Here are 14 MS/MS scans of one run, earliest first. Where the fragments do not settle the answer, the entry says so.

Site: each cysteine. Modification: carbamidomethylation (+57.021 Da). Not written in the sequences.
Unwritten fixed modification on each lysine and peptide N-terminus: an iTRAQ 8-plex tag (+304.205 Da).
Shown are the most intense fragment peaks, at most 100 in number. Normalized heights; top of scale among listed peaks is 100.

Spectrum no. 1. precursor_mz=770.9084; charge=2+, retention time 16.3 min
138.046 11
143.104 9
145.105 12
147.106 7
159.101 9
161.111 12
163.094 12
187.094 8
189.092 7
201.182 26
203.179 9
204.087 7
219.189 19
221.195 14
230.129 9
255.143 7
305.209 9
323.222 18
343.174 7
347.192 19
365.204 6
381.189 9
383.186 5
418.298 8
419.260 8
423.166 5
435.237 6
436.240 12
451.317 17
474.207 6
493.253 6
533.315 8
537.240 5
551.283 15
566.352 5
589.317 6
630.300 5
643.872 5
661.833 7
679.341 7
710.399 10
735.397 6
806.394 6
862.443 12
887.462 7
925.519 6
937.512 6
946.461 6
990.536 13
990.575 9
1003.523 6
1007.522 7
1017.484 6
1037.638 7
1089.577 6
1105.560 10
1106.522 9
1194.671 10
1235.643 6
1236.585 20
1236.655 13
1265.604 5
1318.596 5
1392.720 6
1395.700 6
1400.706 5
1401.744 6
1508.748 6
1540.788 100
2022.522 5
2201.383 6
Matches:
  MDGAVQTVYPR [probable]
Formula: C60[13C]7H109N18[15N]O20S | Share of listed intensity explained: 10% | Backbone bonds with an ion: 5 of 10 | Observed mass: 1539.802 Da
Assigned peaks: y2-NH3 255.143, y3 435.237, b2 551.283, b4 679.341, y9 990.536, b7 1007.522, b8-NH3 1089.577, y10 1105.560

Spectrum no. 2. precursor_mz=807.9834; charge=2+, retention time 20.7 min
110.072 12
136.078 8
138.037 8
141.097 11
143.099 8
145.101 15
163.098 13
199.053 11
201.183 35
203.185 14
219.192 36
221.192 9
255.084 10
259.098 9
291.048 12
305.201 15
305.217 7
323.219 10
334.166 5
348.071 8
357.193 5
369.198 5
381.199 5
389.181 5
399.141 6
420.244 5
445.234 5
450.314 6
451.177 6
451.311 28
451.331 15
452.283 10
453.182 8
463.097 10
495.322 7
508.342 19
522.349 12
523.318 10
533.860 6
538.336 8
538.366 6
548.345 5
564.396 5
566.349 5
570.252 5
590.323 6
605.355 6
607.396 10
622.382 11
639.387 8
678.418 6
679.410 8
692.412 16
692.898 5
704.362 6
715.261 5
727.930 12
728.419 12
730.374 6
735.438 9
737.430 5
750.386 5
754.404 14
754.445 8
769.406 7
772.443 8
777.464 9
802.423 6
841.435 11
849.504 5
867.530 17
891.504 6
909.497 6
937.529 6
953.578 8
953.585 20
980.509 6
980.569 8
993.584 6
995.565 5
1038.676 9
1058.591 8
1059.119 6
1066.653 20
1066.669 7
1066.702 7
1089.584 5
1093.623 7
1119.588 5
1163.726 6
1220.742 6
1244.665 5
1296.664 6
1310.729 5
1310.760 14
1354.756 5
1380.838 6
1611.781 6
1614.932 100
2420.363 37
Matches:
  FAVGTEAIAK [probable]
Formula: C60[13C]14H123N17[15N]2O20 | Share of listed intensity explained: 11% | Backbone bonds with an ion: 7 of 9 | Observed mass: 1613.952 Da
Assigned peaks: y1 451.311, b1 452.283, a2 495.322, y2 522.349, b2 523.318, b3 622.382, b4 679.410, b6-H2O 891.504, b6 909.497, y7 993.584, b8 1093.623

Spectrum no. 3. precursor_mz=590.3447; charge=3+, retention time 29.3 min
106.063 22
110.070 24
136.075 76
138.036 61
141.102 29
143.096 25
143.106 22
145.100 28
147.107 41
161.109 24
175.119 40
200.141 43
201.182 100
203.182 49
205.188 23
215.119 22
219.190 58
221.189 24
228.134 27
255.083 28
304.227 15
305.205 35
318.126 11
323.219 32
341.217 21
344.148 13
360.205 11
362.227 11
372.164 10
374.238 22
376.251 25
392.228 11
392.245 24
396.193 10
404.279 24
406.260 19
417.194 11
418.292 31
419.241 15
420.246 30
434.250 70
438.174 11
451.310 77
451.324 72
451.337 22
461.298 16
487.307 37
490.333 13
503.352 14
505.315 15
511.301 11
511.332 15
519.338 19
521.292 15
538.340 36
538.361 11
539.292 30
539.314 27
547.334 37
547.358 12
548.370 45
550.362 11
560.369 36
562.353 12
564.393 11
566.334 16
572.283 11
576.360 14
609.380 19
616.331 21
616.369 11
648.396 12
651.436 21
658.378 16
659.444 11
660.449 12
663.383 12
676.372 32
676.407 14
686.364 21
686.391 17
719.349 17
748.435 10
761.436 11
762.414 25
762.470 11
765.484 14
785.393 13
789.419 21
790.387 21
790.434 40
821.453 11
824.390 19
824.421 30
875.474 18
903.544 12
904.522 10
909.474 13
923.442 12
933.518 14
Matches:
  ELENLTNSLK [secure]
Formula: C63[13C]14H133N19[15N]2O25 | Share of listed intensity explained: 16% | Backbone bonds with an ion: 8 of 9 | Observed mass: 1768.012 Da
Assigned peaks: y4-H2O(2+) 374.238, a1 406.260, b1 434.250, y1 451.324, a2 519.338, b2 547.334, y2 564.393, a3 648.396, y3 651.436, b3-H2O 658.378, b3 676.372, y4 765.484, b4 790.434

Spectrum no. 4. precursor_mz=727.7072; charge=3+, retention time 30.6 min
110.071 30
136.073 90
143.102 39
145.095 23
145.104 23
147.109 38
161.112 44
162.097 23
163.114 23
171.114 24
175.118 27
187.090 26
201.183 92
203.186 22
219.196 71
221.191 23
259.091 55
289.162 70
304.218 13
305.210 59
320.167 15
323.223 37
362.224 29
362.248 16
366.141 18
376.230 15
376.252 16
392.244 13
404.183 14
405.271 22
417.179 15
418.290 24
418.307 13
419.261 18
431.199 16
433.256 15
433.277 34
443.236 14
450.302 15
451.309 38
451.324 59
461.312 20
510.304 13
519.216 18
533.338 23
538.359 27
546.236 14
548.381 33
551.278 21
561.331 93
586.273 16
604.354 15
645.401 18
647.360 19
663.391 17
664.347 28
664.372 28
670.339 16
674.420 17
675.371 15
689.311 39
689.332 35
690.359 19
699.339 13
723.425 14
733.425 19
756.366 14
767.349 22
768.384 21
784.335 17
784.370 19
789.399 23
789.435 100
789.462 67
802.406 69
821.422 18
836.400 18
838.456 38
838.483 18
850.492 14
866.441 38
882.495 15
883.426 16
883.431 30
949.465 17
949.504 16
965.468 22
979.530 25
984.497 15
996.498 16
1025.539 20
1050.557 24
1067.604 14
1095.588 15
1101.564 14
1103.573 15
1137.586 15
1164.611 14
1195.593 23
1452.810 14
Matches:
  GAQLDPTGSTFLGLDDNR [secure]
Formula: C86[13C]7H149N26[15N]O33 | Share of listed intensity explained: 22% | Backbone bonds with an ion: 11 of 17 | Observed mass: 2180.100 Da
Assigned peaks: y1 175.118, y2 289.162, cleaved tag 305.210, y3 404.183, a2 405.271, b2 433.277, y4 519.216, a3 533.338, b3 561.331, b4 674.420, y6 689.311, b5 789.435, y7 802.406, y8 949.465

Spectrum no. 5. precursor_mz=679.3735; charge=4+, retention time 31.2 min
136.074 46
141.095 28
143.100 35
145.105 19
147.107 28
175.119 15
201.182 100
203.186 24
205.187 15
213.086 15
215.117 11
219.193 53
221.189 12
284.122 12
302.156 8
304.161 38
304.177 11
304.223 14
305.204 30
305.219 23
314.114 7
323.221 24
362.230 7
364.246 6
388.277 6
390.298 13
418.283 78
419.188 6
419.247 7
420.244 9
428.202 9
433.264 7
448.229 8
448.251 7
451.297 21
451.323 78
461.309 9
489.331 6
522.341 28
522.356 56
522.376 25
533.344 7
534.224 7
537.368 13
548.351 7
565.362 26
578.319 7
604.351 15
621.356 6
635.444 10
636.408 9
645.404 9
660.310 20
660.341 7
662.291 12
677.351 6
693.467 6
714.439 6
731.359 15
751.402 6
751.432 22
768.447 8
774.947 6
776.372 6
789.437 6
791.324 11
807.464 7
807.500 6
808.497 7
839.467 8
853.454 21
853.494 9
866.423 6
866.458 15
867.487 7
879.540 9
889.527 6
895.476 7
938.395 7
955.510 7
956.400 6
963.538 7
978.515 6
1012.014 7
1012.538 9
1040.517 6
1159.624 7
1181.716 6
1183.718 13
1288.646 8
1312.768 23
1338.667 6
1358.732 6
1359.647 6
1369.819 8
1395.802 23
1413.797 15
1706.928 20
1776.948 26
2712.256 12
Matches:
  LFADKETYEAMDGLAK [secure]
Formula: C101[13C]21H196N27[15N]3O36S | Share of listed intensity explained: 27% | Backbone bonds with an ion: 13 of 15 | Observed mass: 2713.465 Da
Assigned peaks: imm. Y 136.074, a1 390.298, y1 451.323, y2 522.356, a2 537.368, b2 565.362, y3 635.444, b3 636.408, b4 751.432, y5 807.500, b9(2+) 853.454, b12(2+) 1012.014, b13(2+) 1040.517, b5 1183.718, b6 1312.768, b7-H2O 1395.802, b7 1413.797, b10 1776.948

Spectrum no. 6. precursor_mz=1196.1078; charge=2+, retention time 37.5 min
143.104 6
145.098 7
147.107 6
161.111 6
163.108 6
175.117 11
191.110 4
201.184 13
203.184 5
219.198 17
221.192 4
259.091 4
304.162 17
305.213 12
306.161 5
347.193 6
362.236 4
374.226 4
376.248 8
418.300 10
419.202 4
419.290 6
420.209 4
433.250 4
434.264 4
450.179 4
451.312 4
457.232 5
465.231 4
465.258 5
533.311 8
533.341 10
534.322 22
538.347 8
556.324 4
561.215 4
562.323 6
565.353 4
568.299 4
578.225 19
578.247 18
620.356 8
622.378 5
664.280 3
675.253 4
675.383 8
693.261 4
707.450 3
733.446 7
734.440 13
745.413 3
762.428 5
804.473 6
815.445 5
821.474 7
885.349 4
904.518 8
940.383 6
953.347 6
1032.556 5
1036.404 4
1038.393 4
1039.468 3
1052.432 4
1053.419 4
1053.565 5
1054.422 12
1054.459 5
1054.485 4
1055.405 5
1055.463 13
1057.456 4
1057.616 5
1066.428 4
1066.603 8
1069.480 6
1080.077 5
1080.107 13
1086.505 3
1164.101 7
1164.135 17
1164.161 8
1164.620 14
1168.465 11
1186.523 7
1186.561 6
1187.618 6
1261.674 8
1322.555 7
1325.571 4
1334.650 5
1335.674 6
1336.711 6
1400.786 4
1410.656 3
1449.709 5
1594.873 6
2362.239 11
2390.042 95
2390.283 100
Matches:
  AGELSAAELDNLM[Oxidation]TVVANPR [uncertain]
Observed mass: 2390.201 Da
Assigned peaks: y1 175.117, cleaved tag 305.213, b1 376.248, a3 534.322, y5 556.324, b3 562.323, a5 734.440, b5 762.428, b6-H2O 815.445, b7 904.518, y10-CH4SO 1066.603, precursor-CH4SO(2+) 1164.135, precursor-NH3(2+) 1187.618, b10 1261.674

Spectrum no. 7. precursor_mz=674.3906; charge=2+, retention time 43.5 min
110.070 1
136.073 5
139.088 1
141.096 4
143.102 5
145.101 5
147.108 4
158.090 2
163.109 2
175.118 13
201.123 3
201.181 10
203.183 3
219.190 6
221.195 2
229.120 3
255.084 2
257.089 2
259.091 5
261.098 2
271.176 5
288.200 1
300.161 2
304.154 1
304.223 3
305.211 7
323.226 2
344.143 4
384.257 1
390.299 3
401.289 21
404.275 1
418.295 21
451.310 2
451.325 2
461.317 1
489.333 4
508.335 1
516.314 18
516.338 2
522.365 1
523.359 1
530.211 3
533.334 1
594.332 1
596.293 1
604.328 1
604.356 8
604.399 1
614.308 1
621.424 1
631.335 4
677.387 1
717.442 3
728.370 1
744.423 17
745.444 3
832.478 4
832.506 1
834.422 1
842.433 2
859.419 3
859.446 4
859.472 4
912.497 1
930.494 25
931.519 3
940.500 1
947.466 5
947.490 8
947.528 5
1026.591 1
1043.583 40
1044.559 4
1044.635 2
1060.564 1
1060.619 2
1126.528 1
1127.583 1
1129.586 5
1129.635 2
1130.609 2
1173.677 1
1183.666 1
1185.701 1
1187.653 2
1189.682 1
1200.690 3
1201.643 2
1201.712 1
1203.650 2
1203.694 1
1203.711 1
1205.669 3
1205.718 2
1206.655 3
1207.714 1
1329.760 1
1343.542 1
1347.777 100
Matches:
  IADIDDLLR [secure]
Formula: C52[13C]7H102N15[15N]O19 | Share of listed intensity explained: 57% | Backbone bonds with an ion: 8 of 8 | Observed mass: 1346.767 Da
Assigned peaks: y1-NH3 158.090, y1 175.118, y2-NH3 271.176, y2 288.200, cleaved tag 305.211, internal DID 344.143, y3-NH3 384.257, a1 390.299, y3 401.289, b1 418.295, b2 489.333, y4 516.314, b3 604.356, y5-NH3 614.308, y5 631.335, b4 717.442, y6 744.423, b5 832.478, y7-NH3 842.433, y7 859.446, y8 930.494, b6 947.490, b7 1060.564, b8 1173.677, precursor 1347.777

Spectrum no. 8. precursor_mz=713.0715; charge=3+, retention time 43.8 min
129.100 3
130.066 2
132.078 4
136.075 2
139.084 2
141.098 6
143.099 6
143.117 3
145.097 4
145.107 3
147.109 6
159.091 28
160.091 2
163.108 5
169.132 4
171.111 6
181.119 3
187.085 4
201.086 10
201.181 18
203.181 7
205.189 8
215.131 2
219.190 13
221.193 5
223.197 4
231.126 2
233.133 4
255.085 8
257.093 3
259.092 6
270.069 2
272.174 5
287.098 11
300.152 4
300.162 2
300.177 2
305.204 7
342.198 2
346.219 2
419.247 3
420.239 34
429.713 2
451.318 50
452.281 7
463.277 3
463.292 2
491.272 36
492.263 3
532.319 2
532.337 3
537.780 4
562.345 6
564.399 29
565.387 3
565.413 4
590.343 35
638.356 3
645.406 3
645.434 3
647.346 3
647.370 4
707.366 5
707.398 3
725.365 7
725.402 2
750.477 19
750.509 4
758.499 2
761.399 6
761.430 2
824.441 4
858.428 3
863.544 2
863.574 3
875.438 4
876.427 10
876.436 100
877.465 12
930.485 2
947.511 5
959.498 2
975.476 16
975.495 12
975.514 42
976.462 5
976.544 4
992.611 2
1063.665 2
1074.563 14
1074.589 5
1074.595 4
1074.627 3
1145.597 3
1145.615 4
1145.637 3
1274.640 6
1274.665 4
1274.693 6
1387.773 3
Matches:
  DAVGNDVVAELWLK [secure]
Formula: C83[13C]14H157N23[15N]2O28 | Share of listed intensity explained: 58% | Backbone bonds with an ion: 13 of 13 | Observed mass: 2136.193 Da
Assigned peaks: internal AV-CO 143.117, imm. W 159.091, internal AV 171.111, internal AE 201.086, internal GND 287.098, b1 420.239, y1 451.318, a2 463.277, b2 491.272, y6(2+) 532.319, a3 562.345, y2 564.399, b3 590.343, b4 647.370, precursor-NH3(3+) 707.398, y3 750.477, b5 761.399, b6-H2O 858.428, y4 863.574, b6 876.436, a7 947.511, b7 975.514, y5 992.611, y6 1063.665, b8 1074.563, b9 1145.615, b10 1274.665

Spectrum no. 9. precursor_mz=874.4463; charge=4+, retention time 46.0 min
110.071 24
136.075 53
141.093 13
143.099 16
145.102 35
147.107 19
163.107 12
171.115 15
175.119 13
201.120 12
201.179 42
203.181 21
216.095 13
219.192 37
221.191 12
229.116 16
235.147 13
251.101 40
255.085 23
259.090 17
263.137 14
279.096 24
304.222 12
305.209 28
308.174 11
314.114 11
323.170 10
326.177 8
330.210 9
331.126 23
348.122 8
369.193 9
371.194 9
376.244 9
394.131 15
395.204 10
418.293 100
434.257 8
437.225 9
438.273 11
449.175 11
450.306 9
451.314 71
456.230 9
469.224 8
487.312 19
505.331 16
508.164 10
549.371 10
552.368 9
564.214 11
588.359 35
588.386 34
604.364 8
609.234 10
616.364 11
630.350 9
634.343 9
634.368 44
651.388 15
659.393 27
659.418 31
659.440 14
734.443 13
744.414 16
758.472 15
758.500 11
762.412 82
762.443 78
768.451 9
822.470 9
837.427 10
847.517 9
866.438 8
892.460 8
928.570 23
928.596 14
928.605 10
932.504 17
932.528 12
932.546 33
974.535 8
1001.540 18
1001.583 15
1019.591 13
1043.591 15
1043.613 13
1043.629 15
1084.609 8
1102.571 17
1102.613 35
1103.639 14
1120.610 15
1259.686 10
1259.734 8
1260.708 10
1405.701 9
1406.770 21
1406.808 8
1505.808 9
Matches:
  ISEQLGSTVTNDYDYVFSENGLVAHK [probable]
Formula: C141[13C]14H240N38[15N]2O51 | Share of listed intensity explained: 37% | Backbone bonds with an ion: 11 of 25 | Observed mass: 3493.756 Da
Assigned peaks: imm. H 110.071, imm. Y 136.075, cleaved tag 305.209, y3(2+) 330.210, internal TND 331.126, internal EQL 371.194, b1 418.293, y1 451.314, b2-H2O 487.312, b2 505.331, internal NDYD 508.164, y2 588.386, b3-H2O 616.364, b3 634.368, y3 659.418, b4-H2O 744.414, y4 758.472, b4 762.443, y6 928.596, b6 932.528, b7-H2O 1001.540, b8-H2O 1102.613, b8 1120.610

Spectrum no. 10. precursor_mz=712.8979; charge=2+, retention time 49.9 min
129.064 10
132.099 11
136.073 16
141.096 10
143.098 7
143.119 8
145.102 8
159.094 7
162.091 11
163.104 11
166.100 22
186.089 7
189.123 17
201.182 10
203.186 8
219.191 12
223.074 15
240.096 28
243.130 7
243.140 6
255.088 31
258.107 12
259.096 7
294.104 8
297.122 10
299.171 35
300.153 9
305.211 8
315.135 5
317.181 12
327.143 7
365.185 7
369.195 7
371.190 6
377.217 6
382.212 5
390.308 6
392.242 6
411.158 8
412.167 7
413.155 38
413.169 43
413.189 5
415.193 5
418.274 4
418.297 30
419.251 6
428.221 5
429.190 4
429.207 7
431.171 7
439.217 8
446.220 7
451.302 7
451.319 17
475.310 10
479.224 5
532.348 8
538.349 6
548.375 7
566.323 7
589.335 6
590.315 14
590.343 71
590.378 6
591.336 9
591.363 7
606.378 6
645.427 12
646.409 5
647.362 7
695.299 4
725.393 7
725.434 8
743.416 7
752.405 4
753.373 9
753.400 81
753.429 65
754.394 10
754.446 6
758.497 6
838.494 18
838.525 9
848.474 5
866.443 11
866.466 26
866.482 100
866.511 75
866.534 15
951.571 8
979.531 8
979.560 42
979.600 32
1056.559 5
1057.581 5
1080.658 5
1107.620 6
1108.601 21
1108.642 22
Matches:
  LGDYLIEQGL [secure]
Formula: C58[13C]7H105N14[15N]O20 | Share of listed intensity explained: 34% | Backbone bonds with an ion: 9 of 9 | Observed mass: 1423.781 Da
Assigned peaks: y1 132.099, imm. Y 136.073, y2 189.123, y3-NH3 300.153, cleaved tag 305.211, y3 317.181, internal IEQ 371.190, a1 390.308, b1 418.297, y4-H2O 428.221, y4-NH3 429.190, y4 446.220, b2 475.310, b3 590.343, b4 753.400, a5 838.494, b5-H2O 848.474, b5 866.482, a6 951.571, b6 979.560, b7 1108.601

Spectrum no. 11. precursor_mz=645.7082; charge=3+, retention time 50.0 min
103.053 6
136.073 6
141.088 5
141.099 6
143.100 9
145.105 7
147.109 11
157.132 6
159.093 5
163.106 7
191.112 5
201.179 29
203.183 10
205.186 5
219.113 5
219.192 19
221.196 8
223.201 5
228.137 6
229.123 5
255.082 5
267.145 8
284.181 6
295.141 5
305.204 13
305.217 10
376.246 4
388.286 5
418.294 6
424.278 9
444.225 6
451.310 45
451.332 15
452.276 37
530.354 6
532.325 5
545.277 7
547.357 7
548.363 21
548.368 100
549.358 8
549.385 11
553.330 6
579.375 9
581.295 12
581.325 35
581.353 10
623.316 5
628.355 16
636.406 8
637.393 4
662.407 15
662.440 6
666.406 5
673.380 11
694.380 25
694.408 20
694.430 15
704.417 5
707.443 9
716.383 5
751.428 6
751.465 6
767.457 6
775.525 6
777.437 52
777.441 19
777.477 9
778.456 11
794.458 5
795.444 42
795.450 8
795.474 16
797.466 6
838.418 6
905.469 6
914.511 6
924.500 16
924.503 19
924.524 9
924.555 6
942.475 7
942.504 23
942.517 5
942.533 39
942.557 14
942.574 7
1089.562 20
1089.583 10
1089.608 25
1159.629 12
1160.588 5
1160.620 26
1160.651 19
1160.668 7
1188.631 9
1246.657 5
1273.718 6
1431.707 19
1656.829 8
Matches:
  FELTFFALNPK [secure]
Formula: C80[13C]14H143N19[15N]2O22 | Share of listed intensity explained: 30% | Backbone bonds with an ion: 10 of 10 | Observed mass: 1934.103 Da
Assigned peaks: a1 424.278, y1 451.310, b1 452.276, y2-H2O 530.354, y2 548.368, a2 553.330, b2 581.325, y3 662.407, a3 666.406, b3 694.408, a4 767.457, b4-H2O 777.441, b4 795.450, b5-H2O 924.503, b5 942.517, b6 1089.583, b7 1160.620, b8 1273.718

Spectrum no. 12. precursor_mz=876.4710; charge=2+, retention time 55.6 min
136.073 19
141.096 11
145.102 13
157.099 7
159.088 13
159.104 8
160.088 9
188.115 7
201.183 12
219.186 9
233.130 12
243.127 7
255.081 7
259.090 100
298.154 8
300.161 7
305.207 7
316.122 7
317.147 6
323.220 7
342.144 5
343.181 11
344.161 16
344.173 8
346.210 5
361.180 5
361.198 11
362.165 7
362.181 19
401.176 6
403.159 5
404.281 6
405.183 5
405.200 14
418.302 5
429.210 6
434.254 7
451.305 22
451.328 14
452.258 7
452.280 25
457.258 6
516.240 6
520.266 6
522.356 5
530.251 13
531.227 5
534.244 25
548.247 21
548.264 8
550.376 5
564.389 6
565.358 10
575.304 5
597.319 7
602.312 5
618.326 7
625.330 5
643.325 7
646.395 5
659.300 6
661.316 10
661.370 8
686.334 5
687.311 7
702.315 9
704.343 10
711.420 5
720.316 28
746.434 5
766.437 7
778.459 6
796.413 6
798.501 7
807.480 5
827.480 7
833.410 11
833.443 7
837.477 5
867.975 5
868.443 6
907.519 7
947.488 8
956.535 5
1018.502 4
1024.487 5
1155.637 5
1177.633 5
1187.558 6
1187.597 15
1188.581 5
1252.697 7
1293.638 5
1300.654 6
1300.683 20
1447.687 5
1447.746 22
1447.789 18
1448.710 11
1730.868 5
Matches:
  FIYVEQAFFQR [probable]
Formula: C78[13C]7H122N19[15N]O20 | Share of listed intensity explained: 11% | Backbone bonds with an ion: 4 of 10 | Observed mass: 1750.927 Da
Assigned peaks: imm. Y 136.073, b1 452.280, b2 565.358, y4 597.319, y6 796.413, precursor-NH3(2+) 867.975, b5 956.535, b7 1155.637, y9 1187.597, y10 1300.654

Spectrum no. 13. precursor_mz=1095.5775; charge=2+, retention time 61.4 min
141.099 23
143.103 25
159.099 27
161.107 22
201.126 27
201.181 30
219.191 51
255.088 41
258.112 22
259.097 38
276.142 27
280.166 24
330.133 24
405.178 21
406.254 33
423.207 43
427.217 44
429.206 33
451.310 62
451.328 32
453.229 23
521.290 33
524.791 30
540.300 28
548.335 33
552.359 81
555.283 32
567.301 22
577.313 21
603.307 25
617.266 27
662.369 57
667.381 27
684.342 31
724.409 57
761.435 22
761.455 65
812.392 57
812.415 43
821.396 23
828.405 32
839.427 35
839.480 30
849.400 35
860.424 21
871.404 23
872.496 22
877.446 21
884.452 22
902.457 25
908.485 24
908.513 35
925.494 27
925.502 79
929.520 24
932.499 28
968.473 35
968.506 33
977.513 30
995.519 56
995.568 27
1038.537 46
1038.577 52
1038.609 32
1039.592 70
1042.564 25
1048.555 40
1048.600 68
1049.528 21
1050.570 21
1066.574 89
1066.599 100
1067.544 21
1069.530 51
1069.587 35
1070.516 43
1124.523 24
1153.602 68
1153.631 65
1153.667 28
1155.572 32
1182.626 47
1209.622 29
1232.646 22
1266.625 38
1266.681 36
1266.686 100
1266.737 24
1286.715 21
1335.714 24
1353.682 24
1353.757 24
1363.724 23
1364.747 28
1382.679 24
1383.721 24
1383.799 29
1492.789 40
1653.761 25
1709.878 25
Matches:
  TAANVFSAPSLEQFFGSI [probable]
Formula: C94[13C]7H152N23[15N]O30 | Share of listed intensity explained: 12% | Backbone bonds with an ion: 7 of 17 | Observed mass: 2189.140 Da
Assigned peaks: y2-H2O 201.126, b1 406.254, b3 548.335, b4 662.369, b5 761.455, b6 908.513, b8-H2O 1048.555, b8 1066.574, b10-H2O 1232.646, b12 1492.789

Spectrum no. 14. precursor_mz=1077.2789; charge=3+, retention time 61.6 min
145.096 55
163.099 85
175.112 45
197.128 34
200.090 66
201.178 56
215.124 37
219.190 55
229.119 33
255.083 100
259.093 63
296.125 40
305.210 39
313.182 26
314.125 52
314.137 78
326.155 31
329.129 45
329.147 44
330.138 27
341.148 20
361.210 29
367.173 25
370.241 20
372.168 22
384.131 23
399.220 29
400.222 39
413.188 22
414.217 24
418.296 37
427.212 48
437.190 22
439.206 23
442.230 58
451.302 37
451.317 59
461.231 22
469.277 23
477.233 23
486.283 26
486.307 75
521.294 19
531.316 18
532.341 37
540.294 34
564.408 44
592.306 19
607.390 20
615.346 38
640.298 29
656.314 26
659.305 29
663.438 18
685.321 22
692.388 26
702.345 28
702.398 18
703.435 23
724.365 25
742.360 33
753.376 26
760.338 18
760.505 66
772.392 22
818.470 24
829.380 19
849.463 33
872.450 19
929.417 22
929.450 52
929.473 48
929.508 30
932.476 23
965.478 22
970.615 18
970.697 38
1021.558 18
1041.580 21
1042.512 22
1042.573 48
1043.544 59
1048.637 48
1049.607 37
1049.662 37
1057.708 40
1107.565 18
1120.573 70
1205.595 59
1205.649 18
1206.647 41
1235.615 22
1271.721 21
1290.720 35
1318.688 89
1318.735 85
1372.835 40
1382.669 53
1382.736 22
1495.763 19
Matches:
  SFFEGGIYLPTDIISDISPLPVLK [probable]
Formula: C139[13C]14H241N31[15N]2O42 | Share of listed intensity explained: 12% | Backbone bonds with an ion: 8 of 23 | Observed mass: 3228.815 Da
Assigned peaks: y1 451.317, b2-H2O 521.294, y2 564.408, b5 872.450, b6 929.473, y7 1057.708, b8 1205.595, b9 1318.688, y10 1372.835

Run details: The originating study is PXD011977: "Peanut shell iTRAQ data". The sample comes from Arachis hypogaea. The sample: run type: fraction series; material: shell; extract: high-pH reversed-phase peptide fraction; itraq channels: mixed treatment conditions. The enzyme used for digestion was trypsin. Mass spectrometer: TripleTOF 5600.